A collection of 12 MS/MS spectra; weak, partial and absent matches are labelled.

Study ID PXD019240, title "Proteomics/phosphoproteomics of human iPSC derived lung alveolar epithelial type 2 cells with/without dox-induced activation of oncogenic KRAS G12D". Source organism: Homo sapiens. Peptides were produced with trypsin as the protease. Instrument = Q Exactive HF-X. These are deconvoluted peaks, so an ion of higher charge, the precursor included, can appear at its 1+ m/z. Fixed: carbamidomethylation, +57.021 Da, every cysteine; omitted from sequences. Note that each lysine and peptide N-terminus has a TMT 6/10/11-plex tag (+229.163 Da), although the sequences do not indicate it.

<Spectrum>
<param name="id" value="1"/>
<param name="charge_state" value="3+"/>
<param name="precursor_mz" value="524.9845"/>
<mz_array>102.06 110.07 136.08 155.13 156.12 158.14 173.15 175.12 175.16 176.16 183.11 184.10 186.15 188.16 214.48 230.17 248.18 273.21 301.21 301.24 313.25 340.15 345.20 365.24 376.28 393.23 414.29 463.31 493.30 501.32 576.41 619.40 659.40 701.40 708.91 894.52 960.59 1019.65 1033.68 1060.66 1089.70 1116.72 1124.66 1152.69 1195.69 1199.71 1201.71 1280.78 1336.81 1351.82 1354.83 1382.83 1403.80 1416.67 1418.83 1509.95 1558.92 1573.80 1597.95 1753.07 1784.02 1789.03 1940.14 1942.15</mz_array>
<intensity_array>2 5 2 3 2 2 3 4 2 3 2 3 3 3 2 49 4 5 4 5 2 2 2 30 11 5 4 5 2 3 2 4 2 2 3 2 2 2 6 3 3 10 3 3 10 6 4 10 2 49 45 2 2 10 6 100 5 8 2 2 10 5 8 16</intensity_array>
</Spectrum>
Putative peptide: YM[+15.9949]GKGVSK, fairly confident
Interpreted peaks:
136.08: imm(Y)
230.17: cleaved tag
365.24: a(1)
376.28: y(1)
393.23: b(1)
463.31: y(2)
619.40: y(4)
1033.68: y(6)
1116.72: y(7)-CH4SO

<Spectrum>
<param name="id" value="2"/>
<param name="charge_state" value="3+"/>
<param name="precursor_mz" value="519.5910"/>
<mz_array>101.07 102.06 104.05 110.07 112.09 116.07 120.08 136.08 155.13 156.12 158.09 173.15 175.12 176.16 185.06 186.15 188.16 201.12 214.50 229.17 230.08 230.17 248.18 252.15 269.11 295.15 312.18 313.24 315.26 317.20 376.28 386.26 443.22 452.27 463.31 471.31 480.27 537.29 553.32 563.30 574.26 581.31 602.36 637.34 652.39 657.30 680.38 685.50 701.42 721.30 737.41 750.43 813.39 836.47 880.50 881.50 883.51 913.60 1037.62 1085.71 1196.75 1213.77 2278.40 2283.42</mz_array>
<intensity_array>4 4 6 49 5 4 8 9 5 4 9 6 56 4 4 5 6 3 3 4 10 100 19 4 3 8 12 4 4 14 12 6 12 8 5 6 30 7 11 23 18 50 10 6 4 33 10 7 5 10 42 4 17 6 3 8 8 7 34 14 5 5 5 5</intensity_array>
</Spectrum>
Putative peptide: SYTVGVM[+15.9949]MMHR, confident
Interpreted peaks:
104.05: imm(M)
110.07: imm(H)
112.09: imm(R-NH3)
136.08: imm(Y)
158.09: y(1)-NH3
175.12: y(1)
201.12: internal TV
230.17: cleaved tag
269.11: internal MH
295.15: y(2)-NH3
312.18: y(2)
317.20: b(1)
443.22: y(3)
452.27: a(2)
480.27: b(2)
553.32: a(3)
563.30: b(3)-H2O
574.26: y(4)
581.31: b(3)
652.39: a(4)
657.30: y(5)-CH4SO
680.38: b(4)
721.30: y(5)
737.41: b(5)
813.39: y(7)-CH4SO
836.47: b(6)

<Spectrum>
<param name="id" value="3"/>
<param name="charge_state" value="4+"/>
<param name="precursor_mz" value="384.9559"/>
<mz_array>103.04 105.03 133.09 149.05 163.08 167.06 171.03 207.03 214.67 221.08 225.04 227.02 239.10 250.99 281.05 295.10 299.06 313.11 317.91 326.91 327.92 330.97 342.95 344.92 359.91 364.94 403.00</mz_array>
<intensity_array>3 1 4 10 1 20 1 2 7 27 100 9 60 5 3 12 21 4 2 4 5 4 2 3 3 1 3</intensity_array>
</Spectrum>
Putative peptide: no peptide assigned

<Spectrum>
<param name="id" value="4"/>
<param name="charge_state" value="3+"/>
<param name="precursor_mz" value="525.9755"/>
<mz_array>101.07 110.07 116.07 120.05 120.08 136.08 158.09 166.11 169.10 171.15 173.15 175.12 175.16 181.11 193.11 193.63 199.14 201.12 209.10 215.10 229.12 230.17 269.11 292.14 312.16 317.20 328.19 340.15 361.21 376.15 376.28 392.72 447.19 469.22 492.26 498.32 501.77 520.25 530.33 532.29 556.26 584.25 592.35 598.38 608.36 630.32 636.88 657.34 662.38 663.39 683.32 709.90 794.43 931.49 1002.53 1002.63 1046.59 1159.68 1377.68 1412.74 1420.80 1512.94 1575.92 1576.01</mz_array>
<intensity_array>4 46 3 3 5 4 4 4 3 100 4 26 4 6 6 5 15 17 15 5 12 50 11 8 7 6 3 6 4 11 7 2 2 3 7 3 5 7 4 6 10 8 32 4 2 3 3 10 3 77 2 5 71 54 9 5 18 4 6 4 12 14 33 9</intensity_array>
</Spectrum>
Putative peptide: no reliable match

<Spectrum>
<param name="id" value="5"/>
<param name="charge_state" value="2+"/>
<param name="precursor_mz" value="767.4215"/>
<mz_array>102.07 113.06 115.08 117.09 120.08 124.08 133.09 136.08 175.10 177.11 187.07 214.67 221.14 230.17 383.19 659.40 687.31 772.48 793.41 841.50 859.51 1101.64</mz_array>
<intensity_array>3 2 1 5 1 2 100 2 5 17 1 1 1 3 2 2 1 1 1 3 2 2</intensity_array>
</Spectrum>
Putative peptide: not identified

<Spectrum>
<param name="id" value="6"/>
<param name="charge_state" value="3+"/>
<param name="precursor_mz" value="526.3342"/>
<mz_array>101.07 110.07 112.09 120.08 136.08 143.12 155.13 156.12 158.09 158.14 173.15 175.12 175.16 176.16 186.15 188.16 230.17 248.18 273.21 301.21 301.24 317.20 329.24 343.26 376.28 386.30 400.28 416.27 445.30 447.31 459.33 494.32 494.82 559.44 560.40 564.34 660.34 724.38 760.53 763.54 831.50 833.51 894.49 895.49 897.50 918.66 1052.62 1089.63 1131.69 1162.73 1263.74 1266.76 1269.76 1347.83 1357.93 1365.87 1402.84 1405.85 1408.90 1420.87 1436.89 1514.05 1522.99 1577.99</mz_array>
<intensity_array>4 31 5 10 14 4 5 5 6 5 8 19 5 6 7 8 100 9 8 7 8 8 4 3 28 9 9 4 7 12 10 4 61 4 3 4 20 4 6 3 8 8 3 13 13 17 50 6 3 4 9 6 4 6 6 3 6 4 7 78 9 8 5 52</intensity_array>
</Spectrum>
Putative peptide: unassigned

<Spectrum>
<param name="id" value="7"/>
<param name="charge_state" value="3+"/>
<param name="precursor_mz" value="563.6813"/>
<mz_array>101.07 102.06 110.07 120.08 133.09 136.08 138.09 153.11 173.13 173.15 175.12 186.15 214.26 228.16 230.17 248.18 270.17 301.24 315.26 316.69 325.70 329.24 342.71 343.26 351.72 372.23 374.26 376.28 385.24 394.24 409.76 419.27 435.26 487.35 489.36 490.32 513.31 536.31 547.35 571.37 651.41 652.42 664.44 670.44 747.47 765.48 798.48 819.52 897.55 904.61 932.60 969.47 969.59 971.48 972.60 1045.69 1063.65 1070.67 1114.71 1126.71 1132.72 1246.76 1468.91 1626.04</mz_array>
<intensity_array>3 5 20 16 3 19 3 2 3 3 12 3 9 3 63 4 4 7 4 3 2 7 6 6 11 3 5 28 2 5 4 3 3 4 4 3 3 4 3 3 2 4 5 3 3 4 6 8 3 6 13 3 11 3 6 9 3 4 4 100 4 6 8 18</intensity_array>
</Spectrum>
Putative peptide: unassigned

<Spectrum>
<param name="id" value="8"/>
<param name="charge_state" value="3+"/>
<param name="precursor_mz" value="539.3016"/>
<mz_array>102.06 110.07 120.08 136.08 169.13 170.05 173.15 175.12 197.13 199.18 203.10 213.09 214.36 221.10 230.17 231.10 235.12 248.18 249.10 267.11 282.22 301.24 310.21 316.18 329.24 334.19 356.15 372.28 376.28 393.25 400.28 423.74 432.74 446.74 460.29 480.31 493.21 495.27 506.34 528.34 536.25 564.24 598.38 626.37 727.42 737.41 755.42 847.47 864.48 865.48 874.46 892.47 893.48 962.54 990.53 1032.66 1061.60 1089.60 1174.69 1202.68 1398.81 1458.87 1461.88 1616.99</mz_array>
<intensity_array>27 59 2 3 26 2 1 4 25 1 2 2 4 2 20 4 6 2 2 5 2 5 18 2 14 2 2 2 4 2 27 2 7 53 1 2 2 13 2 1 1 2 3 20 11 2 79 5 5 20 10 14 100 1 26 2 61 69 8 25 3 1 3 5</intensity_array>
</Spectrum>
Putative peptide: unknown

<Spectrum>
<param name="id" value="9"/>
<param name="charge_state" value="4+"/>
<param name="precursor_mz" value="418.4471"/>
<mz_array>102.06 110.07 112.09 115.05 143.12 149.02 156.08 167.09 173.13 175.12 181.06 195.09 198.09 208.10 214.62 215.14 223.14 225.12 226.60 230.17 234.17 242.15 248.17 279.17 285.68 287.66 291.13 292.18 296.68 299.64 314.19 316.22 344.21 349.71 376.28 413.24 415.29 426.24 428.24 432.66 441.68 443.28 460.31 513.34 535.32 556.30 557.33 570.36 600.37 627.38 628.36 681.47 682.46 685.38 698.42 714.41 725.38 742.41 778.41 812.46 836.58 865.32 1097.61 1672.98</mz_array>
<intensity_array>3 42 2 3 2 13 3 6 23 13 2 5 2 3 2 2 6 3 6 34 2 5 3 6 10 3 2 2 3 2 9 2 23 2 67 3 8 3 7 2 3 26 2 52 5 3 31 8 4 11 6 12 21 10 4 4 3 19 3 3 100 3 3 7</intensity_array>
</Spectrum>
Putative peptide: none found

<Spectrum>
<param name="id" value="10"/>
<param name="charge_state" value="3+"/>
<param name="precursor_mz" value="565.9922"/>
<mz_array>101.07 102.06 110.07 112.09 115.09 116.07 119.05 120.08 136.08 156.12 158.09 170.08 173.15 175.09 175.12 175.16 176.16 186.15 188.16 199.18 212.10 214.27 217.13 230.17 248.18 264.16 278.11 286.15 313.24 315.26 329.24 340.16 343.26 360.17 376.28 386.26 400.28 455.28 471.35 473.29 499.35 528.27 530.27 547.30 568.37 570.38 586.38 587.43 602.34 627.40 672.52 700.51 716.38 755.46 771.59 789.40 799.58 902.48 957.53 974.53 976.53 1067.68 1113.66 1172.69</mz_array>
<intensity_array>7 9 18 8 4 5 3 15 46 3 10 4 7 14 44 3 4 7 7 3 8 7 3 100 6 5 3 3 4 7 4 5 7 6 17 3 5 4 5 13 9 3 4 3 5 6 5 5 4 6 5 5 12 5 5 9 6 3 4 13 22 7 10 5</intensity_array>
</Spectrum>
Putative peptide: unidentified

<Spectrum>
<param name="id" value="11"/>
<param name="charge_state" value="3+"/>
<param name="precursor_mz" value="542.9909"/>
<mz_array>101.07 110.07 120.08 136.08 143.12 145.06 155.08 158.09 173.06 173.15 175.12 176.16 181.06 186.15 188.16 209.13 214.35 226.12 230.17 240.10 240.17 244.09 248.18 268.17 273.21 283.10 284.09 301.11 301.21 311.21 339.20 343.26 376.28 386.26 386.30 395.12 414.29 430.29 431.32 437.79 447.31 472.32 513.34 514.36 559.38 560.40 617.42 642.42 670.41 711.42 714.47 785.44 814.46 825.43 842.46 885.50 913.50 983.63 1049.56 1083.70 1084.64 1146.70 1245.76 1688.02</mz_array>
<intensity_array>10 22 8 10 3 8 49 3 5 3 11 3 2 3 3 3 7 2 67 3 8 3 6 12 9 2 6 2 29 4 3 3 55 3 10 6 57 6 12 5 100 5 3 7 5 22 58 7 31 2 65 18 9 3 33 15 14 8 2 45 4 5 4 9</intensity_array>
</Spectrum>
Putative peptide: none found

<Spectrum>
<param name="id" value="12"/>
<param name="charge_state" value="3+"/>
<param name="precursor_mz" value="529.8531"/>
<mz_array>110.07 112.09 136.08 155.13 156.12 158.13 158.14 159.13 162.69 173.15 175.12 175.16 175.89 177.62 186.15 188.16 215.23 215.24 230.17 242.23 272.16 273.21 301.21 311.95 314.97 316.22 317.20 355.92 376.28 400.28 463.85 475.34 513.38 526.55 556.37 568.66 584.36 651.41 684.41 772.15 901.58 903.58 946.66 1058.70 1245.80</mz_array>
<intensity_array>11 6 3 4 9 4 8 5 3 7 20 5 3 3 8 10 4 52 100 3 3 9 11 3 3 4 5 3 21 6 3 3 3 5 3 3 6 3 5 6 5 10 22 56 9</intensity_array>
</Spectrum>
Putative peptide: not identified